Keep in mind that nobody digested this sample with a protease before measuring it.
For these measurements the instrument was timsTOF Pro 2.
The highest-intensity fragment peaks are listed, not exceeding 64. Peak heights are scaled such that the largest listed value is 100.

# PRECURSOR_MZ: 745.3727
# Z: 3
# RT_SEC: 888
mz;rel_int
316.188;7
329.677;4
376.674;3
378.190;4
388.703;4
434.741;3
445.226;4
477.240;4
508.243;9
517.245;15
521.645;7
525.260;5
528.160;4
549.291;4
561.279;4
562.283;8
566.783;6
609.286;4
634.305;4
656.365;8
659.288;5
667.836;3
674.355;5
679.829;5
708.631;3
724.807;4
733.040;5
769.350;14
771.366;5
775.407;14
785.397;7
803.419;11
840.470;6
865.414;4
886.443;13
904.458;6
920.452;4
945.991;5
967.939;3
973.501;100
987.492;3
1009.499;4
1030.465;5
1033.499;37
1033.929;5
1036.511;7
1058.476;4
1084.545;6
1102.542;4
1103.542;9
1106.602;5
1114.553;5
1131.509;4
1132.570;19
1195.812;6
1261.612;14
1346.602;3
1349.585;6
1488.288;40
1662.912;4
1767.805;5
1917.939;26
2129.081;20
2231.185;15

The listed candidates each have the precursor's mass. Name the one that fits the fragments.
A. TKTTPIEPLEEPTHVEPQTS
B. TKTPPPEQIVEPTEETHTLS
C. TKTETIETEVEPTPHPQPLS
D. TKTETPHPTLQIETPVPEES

It is C, TKTETIETEVEPTPHPQPLS. Compare the matched b and y ions: 2 for A, 1 for B, 15 for C and 5 for D.

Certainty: very strong, 99%
Labelled peaks: y3 +PLS = 316.188, y7 = 775.407, y9 +PT = 973.501, y10 +E = 1102.542, b5 = 561.279, b6 +I = 674.355, b7 +E = 803.419, b8 +T = 904.458, b9 +E = 1033.499, b9^2 = 517.245, b10 +V = 1132.570, b10^2 = 566.783, b11 +E = 1261.612, b12^2 +P = 679.829, b19 = 2129.081, y10-H2O = 1084.545, b6-H2O = 656.365, b7-H2O = 785.397, b8-H2O = 886.443, b9-H2O^2 = 508.243, b10-H2O = 1114.553, internal TETI = 445.226